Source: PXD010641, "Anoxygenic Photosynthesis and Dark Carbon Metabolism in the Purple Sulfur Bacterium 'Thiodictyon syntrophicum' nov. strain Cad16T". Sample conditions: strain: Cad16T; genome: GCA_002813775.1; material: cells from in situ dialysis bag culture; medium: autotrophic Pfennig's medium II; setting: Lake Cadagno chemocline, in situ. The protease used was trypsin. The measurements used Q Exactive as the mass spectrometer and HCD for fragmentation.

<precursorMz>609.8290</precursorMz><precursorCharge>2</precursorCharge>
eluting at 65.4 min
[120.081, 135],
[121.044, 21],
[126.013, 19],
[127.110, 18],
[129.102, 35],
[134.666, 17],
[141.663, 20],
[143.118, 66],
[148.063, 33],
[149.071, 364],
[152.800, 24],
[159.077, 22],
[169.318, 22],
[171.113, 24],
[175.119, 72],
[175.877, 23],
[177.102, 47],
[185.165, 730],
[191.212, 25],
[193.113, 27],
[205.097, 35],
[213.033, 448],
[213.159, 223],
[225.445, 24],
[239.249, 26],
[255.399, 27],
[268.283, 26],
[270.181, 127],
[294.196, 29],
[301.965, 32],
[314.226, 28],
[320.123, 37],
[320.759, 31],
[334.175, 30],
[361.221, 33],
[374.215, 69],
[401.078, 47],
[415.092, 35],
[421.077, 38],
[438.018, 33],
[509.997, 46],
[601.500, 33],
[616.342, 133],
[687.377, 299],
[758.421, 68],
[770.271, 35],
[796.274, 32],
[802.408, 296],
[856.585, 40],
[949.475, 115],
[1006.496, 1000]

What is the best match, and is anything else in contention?
VIGFDALEQAR 99%

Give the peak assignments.
Imm-F at 120.081, IG-CO internal at 143.118, IG internal at 171.113, y1 at 175.119, GF-CO internal at 177.102, a2 at 185.165, GF internal at 205.097, b2 at 213.159, b3 at 270.181, GFD internal at 320.123, y3 at 374.215, y5 at 616.342, y6 at 687.377, y7 at 802.408, y8 at 949.475, y9 at 1006.496

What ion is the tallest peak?
That's y9 at m/z 1006.496, in other words the last 9 residues (GFDALEQAR), charge 1+.